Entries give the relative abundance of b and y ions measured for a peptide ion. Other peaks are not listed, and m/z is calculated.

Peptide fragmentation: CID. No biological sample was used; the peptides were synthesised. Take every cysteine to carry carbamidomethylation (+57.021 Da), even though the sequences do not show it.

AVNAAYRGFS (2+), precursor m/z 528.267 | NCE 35
mz = 984.490, RelativeIntensity = 3, assignment = y9
mz = 950.484, RelativeIntensity = 125, assignment = b9
mz = 885.421, RelativeIntensity = 512, assignment = y8
mz = 803.416, RelativeIntensity = 76, assignment = b8
mz = 771.378, RelativeIntensity = 292, assignment = y7
mz = 746.394, RelativeIntensity = 204, assignment = b7
mz = 700.341, RelativeIntensity = 1000, assignment = y6
mz = 629.304, RelativeIntensity = 888, assignment = y5
mz = 590.293, RelativeIntensity = 56, assignment = b6
mz = 492.749, RelativeIntensity = 83, assignment = y9²⁺
mz = 475.746, RelativeIntensity = 943, assignment = b9²⁺
mz = 466.241, RelativeIntensity = 219, assignment = y4
mz = 443.214, RelativeIntensity = 305, assignment = y8²⁺
mz = 427.230, RelativeIntensity = 283, assignment = b5
mz = 402.212, RelativeIntensity = 9, assignment = b8²⁺
mz = 386.193, RelativeIntensity = 16, assignment = y7²⁺
mz = 373.701, RelativeIntensity = 6, assignment = b7²⁺
mz = 356.193, RelativeIntensity = 319, assignment = b4
mz = 350.674, RelativeIntensity = 5, assignment = y6²⁺
mz = 315.156, RelativeIntensity = 5, assignment = y5²⁺
mz = 310.140, RelativeIntensity = 37, assignment = y3
mz = 285.156, RelativeIntensity = 203, assignment = b3
mz = 253.118, RelativeIntensity = 27, assignment = y2
mz = 171.113, RelativeIntensity = 96, assignment = b2

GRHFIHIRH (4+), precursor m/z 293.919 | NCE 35
mz = 611.341, RelativeIntensity = 5, assignment = b5
mz = 562.321, RelativeIntensity = 23, assignment = y4
mz = 509.296, RelativeIntensity = 8, assignment = b8²⁺
mz = 498.257, RelativeIntensity = 54, assignment = b4
mz = 480.270, RelativeIntensity = 8, assignment = y7²⁺
mz = 431.246, RelativeIntensity = 23, assignment = b7²⁺
mz = 425.262, RelativeIntensity = 246, assignment = y3
mz = 411.740, RelativeIntensity = 526, assignment = y6²⁺
mz = 374.704, RelativeIntensity = 219, assignment = b6²⁺
mz = 372.549, RelativeIntensity = 6, assignment = y8³⁺
mz = 351.189, RelativeIntensity = 202, assignment = b3
mz = 339.867, RelativeIntensity = 1000, assignment = b8³⁺
mz = 338.206, RelativeIntensity = 235, assignment = y5²⁺
mz = 320.516, RelativeIntensity = 129, assignment = y7³⁺
mz = 312.178, RelativeIntensity = 124, assignment = y2
mz = 306.174, RelativeIntensity = 103, assignment = b5²⁺
mz = 287.833, RelativeIntensity = 41, assignment = b7³⁺
mz = 281.664, RelativeIntensity = 211, assignment = y4²⁺
mz = 274.829, RelativeIntensity = 371, assignment = y6³⁺
mz = 250.138, RelativeIntensity = 328, assignment = b6³⁺
mz = 225.806, RelativeIntensity = 22, assignment = y5³⁺
mz = 214.130, RelativeIntensity = 109, assignment = b2
mz = 213.135, RelativeIntensity = 305, assignment = y3²⁺
mz = 204.452, RelativeIntensity = 12, assignment = b5³⁺
mz = 188.112, RelativeIntensity = 6, assignment = y4³⁺
mz = 176.098, RelativeIntensity = 277, assignment = b3²⁺
mz = 156.077, RelativeIntensity = 392, assignment = y1
mz = 142.425, RelativeIntensity = 5, assignment = y3³⁺

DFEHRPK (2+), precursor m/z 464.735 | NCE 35
mz = 813.437, RelativeIntensity = 12, assignment = y6
mz = 782.358, RelativeIntensity = 105, assignment = b6
mz = 685.305, RelativeIntensity = 306, assignment = b5
mz = 666.368, RelativeIntensity = 228, assignment = y5
mz = 537.326, RelativeIntensity = 504, assignment = y4
mz = 529.204, RelativeIntensity = 140, assignment = b4
mz = 407.222, RelativeIntensity = 1000, assignment = y6²⁺
mz = 400.267, RelativeIntensity = 617, assignment = y3
mz = 392.145, RelativeIntensity = 171, assignment = b3
mz = 391.683, RelativeIntensity = 175, assignment = b6²⁺
mz = 343.156, RelativeIntensity = 132, assignment = b5²⁺
mz = 333.688, RelativeIntensity = 132, assignment = y5²⁺
mz = 269.166, RelativeIntensity = 110, assignment = y4²⁺
mz = 265.106, RelativeIntensity = 10, assignment = b4²⁺
mz = 263.103, RelativeIntensity = 208, assignment = b2
mz = 244.166, RelativeIntensity = 294, assignment = y2
mz = 147.113, RelativeIntensity = 111, assignment = y1

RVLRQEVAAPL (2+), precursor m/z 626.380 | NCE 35
mz = 1120.659, RelativeIntensity = 2, assignment = b10
mz = 1095.652, RelativeIntensity = 74, assignment = y10
mz = 1023.606, RelativeIntensity = 87, assignment = b9
mz = 996.584, RelativeIntensity = 43, assignment = y9
mz = 952.569, RelativeIntensity = 41, assignment = b8
mz = 883.500, RelativeIntensity = 22, assignment = y8
mz = 881.532, RelativeIntensity = 17, assignment = b7
mz = 782.463, RelativeIntensity = 18, assignment = b6
mz = 727.398, RelativeIntensity = 5, assignment = y7
mz = 653.421, RelativeIntensity = 24, assignment = b5
mz = 599.340, RelativeIntensity = 24, assignment = y6
mz = 560.833, RelativeIntensity = 236, assignment = b10²⁺
mz = 548.330, RelativeIntensity = 23, assignment = y10²⁺
mz = 525.362, RelativeIntensity = 92, assignment = b4
mz = 512.307, RelativeIntensity = 1000, assignment = b9²⁺
mz = 498.795, RelativeIntensity = 130, assignment = y9²⁺
mz = 476.788, RelativeIntensity = 452, assignment = b8²⁺
mz = 470.297, RelativeIntensity = 11, assignment = y5
mz = 442.253, RelativeIntensity = 10, assignment = y8²⁺
mz = 441.269, RelativeIntensity = 125, assignment = b7²⁺
mz = 391.735, RelativeIntensity = 442, assignment = b6²⁺
mz = 371.229, RelativeIntensity = 5, assignment = y4
mz = 369.261, RelativeIntensity = 60, assignment = b3
mz = 327.214, RelativeIntensity = 22, assignment = b5²⁺
mz = 300.192, RelativeIntensity = 48, assignment = y3
mz = 256.177, RelativeIntensity = 10, assignment = b2
mz = 229.155, RelativeIntensity = 377, assignment = y2

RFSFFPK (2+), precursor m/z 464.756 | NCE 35
mz = 782.398, RelativeIntensity = 5, assignment = b6
mz = 772.403, RelativeIntensity = 18, assignment = y6
mz = 685.346, RelativeIntensity = 1000, assignment = b5
mz = 625.334, RelativeIntensity = 7, assignment = y5
mz = 538.302, RelativeIntensity = 113, assignment = y4
mz = 538.277, RelativeIntensity = 113, assignment = b4
mz = 391.234, RelativeIntensity = 50, assignment = y3
mz = 391.209, RelativeIntensity = 50, assignment = b3
mz = 343.176, RelativeIntensity = 4, assignment = b5²⁺
mz = 313.171, RelativeIntensity = 1, assignment = y5²⁺
mz = 304.177, RelativeIntensity = 3, assignment = b2
mz = 244.166, RelativeIntensity = 292, assignment = y2
mz = 147.113, RelativeIntensity = 20, assignment = y1

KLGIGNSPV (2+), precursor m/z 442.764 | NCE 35
mz = 767.441, RelativeIntensity = 15, assignment = b8
mz = 756.425, RelativeIntensity = 8, assignment = y8
mz = 670.388, RelativeIntensity = 1000, assignment = b7
mz = 643.341, RelativeIntensity = 123, assignment = y7
mz = 586.320, RelativeIntensity = 25, assignment = y6
mz = 583.356, RelativeIntensity = 172, assignment = b6
mz = 473.235, RelativeIntensity = 135, assignment = y5
mz = 469.313, RelativeIntensity = 39, assignment = b5
mz = 416.214, RelativeIntensity = 37, assignment = y4
mz = 412.292, RelativeIntensity = 425, assignment = b4
mz = 384.224, RelativeIntensity = 181, assignment = b8²⁺
mz = 335.698, RelativeIntensity = 13, assignment = b7²⁺
mz = 302.171, RelativeIntensity = 231, assignment = y3
mz = 299.208, RelativeIntensity = 19, assignment = b3
mz = 292.182, RelativeIntensity = 1, assignment = b6²⁺
mz = 242.186, RelativeIntensity = 72, assignment = b2
mz = 235.160, RelativeIntensity = 2, assignment = b5²⁺
mz = 215.139, RelativeIntensity = 926, assignment = y2

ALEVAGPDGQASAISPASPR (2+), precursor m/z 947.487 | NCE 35
mz = 1719.855, RelativeIntensity = 9, assignment = b19
mz = 1709.845, RelativeIntensity = 3, assignment = y18
mz = 1622.802, RelativeIntensity = 72, assignment = b18
mz = 1580.803, RelativeIntensity = 10, assignment = y17
mz = 1535.770, RelativeIntensity = 63, assignment = b17
mz = 1481.734, RelativeIntensity = 152, assignment = y16
mz = 1464.733, RelativeIntensity = 33, assignment = b16
mz = 1410.697, RelativeIntensity = 421, assignment = y15
mz = 1367.680, RelativeIntensity = 281, assignment = b15
mz = 1353.676, RelativeIntensity = 417, assignment = y14
mz = 1280.648, RelativeIntensity = 533, assignment = b14
mz = 1256.623, RelativeIntensity = 120, assignment = y13
mz = 1167.564, RelativeIntensity = 85, assignment = b13
mz = 1141.596, RelativeIntensity = 150, assignment = y12
mz = 1096.527, RelativeIntensity = 108, assignment = b12
mz = 1084.575, RelativeIntensity = 111, assignment = y11
mz = 1009.495, RelativeIntensity = 108, assignment = b11
mz = 956.516, RelativeIntensity = 208, assignment = y10
mz = 938.458, RelativeIntensity = 503, assignment = b10
mz = 885.479, RelativeIntensity = 204, assignment = y9
mz = 855.426, RelativeIntensity = 147, assignment = y18²⁺
mz = 810.399, RelativeIntensity = 111, assignment = b9
mz = 798.447, RelativeIntensity = 165, assignment = y8
mz = 790.905, RelativeIntensity = 285, assignment = y17²⁺
mz = 753.378, RelativeIntensity = 69, assignment = b8
mz = 741.371, RelativeIntensity = 264, assignment = y16²⁺
mz = 727.410, RelativeIntensity = 183, assignment = y7
mz = 705.852, RelativeIntensity = 575, assignment = y15²⁺
mz = 677.341, RelativeIntensity = 383, assignment = y14²⁺
mz = 638.351, RelativeIntensity = 20, assignment = b7
mz = 614.326, RelativeIntensity = 1000, assignment = y6
mz = 571.302, RelativeIntensity = 18, assignment = y12²⁺
mz = 541.298, RelativeIntensity = 86, assignment = b6
mz = 527.294, RelativeIntensity = 522, assignment = y5
mz = 484.277, RelativeIntensity = 107, assignment = b5
mz = 430.241, RelativeIntensity = 22, assignment = y4
mz = 413.239, RelativeIntensity = 36, assignment = b4
mz = 359.204, RelativeIntensity = 84, assignment = y3
mz = 314.171, RelativeIntensity = 33, assignment = b3
mz = 272.172, RelativeIntensity = 30, assignment = y2

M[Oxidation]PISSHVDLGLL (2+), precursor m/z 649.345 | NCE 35
mz = 1166.587, RelativeIntensity = 51, assignment = b11
mz = 1150.647, RelativeIntensity = 8, assignment = y11
mz = 1053.594, RelativeIntensity = 319, assignment = y10
mz = 1053.503, RelativeIntensity = 319, assignment = b10
mz = 996.482, RelativeIntensity = 131, assignment = b9
mz = 940.510, RelativeIntensity = 65, assignment = y9
mz = 883.398, RelativeIntensity = 73, assignment = b8
mz = 853.478, RelativeIntensity = 18, assignment = y8
mz = 768.371, RelativeIntensity = 51, assignment = b7
mz = 766.446, RelativeIntensity = 8, assignment = y7
mz = 669.302, RelativeIntensity = 13, assignment = b6
mz = 629.387, RelativeIntensity = 12, assignment = y6
mz = 583.797, RelativeIntensity = 1000, assignment = b11²⁺
mz = 575.827, RelativeIntensity = 9, assignment = y11²⁺
mz = 532.244, RelativeIntensity = 8, assignment = b5
mz = 530.318, RelativeIntensity = 16, assignment = y5
mz = 527.301, RelativeIntensity = 950, assignment = y10²⁺
mz = 527.255, RelativeIntensity = 950, assignment = b10²⁺
mz = 498.745, RelativeIntensity = 112, assignment = b9²⁺
mz = 470.759, RelativeIntensity = 10, assignment = y9²⁺
mz = 445.212, RelativeIntensity = 8, assignment = b4
mz = 442.203, RelativeIntensity = 43, assignment = b8²⁺
mz = 427.243, RelativeIntensity = 6, assignment = y8²⁺
mz = 415.292, RelativeIntensity = 27, assignment = y4
mz = 384.689, RelativeIntensity = 8, assignment = b7²⁺
mz = 383.727, RelativeIntensity = 1, assignment = y7²⁺
mz = 358.180, RelativeIntensity = 38, assignment = b3
mz = 302.207, RelativeIntensity = 26, assignment = y3
mz = 245.186, RelativeIntensity = 43, assignment = y2
mz = 245.095, RelativeIntensity = 43, assignment = b2

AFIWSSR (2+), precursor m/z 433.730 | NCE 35
mz = 795.415, RelativeIntensity = 9, assignment = y6
mz = 692.340, RelativeIntensity = 16, assignment = b6
mz = 648.346, RelativeIntensity = 985, assignment = y5
mz = 605.308, RelativeIntensity = 46, assignment = b5
mz = 535.262, RelativeIntensity = 1000, assignment = y4
mz = 518.276, RelativeIntensity = 113, assignment = b4
mz = 398.211, RelativeIntensity = 34, assignment = y6²⁺
mz = 349.183, RelativeIntensity = 265, assignment = y3
mz = 332.197, RelativeIntensity = 420, assignment = b3
mz = 324.677, RelativeIntensity = 605, assignment = y5²⁺
mz = 268.135, RelativeIntensity = 3, assignment = y4²⁺
mz = 262.151, RelativeIntensity = 70, assignment = y2
mz = 219.113, RelativeIntensity = 518, assignment = b2
mz = 175.119, RelativeIntensity = 18, assignment = y1

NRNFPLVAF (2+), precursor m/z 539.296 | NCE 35
mz = 963.541, RelativeIntensity = 2, assignment = y8
mz = 912.505, RelativeIntensity = 130, assignment = b8
mz = 841.468, RelativeIntensity = 490, assignment = b7
mz = 807.440, RelativeIntensity = 8, assignment = y7
mz = 742.399, RelativeIntensity = 73, assignment = b6
mz = 693.397, RelativeIntensity = 5, assignment = y6
mz = 629.315, RelativeIntensity = 5, assignment = b5
mz = 546.329, RelativeIntensity = 53, assignment = y5
mz = 532.263, RelativeIntensity = 89, assignment = b4
mz = 482.274, RelativeIntensity = 10, assignment = y8²⁺
mz = 456.756, RelativeIntensity = 1000, assignment = b8²⁺
mz = 421.238, RelativeIntensity = 101, assignment = b7²⁺
mz = 385.194, RelativeIntensity = 7, assignment = b3
mz = 371.703, RelativeIntensity = 3, assignment = b6²⁺
mz = 336.192, RelativeIntensity = 33, assignment = y3
mz = 315.161, RelativeIntensity = 3, assignment = b5²⁺
mz = 271.151, RelativeIntensity = 3, assignment = b2
mz = 237.123, RelativeIntensity = 279, assignment = y2
mz = 166.086, RelativeIntensity = 106, assignment = y1